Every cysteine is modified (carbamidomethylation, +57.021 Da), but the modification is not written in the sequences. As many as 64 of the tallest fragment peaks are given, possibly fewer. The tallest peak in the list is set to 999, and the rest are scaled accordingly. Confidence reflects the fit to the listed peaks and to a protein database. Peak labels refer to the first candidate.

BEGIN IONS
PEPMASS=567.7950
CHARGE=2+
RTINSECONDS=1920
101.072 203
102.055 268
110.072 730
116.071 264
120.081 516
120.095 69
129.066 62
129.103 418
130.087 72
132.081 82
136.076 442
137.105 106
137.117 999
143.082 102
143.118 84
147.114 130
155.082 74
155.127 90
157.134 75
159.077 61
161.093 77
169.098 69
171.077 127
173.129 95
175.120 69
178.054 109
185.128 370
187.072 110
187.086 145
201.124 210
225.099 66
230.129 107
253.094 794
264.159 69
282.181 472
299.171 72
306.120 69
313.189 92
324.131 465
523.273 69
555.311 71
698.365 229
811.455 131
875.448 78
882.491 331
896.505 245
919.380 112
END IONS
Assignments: 253.094 -> b2 | 110.072 -> imm H | 282.181 -> y2 | 324.131 -> b3 | 185.128 -> y1 | 882.491 -> y8 | 102.055 -> imm E | 698.365 -> y6 | 811.455 -> y7 | 306.120 -> b3-18 | 225.099 -> a2
Call: DHAISLSEPR(+10)
ID confidence: very strong, 99%
Could also be: none close
Mods: a heavy SILAC label on R10
Calculated monoisotopic mass: 1133.5705 Da
Share of listed intensity explained: 40%
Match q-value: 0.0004
Residues whose order the peaks leave open: D1-H2, S5-E8

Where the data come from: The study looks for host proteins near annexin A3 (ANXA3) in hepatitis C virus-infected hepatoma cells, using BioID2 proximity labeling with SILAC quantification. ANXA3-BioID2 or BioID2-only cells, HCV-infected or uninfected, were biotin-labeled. Sample conditions: organism: Homo sapiens; hepatitis C virus; strain: Huh7.5; material: cell lysate streptavidin pull-down; extract: biotinylated proteins, streptavidin enrichment, in-gel trypsin digest. Proteolytic enzyme: trypsin. How were the spectra acquired? On Q Exactive, using HCD.